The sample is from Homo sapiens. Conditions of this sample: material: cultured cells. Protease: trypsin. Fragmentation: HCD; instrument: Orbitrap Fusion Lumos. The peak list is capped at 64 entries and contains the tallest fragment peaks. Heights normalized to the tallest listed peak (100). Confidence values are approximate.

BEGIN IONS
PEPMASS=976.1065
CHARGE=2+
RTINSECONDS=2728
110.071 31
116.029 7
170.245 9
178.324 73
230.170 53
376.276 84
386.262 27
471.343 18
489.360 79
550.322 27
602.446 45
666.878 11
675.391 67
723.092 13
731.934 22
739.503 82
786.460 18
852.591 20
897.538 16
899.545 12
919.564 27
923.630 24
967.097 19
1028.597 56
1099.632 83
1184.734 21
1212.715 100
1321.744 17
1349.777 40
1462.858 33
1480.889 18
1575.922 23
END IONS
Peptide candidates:
  LK(+229.16)GSGNLEAIHIIK(+229.16), probability 99%
Mods: a TMT 6/10/11-plex tag on K2 and a TMT 6/10/11-plex tag on K14
Monoisotopic mass: 1950.2032 Da
Intensity explained: 82%
Bonds covered: 10 of 13
Protein match: T-complex protein 1 subunit beta (CCT2, P78371)
Position in protein: 190-203
Taxon: Homo sapiens
Neutral mass: 1950.198 Da
Peaks accounted for: y1 at 376.276; y2 at 489.360; y3 at 602.446; y4 at 739.503; y5 at 852.591; y6 at 923.630; y12 at 1480.889; y13++ at 919.564; b2 at 471.343; b6 at 786.460; b7 at 899.545; b8 at 1028.597; b9 at 1099.632; b9++ at 550.322; b10 at 1212.715; b11 at 1349.777; b11++ at 675.391; b12 at 1462.858; b12++ at 731.934; b11-NH3++ at 666.878; parent-H2O++ at 967.097; immonium H at 110.071; whole tag at 230.170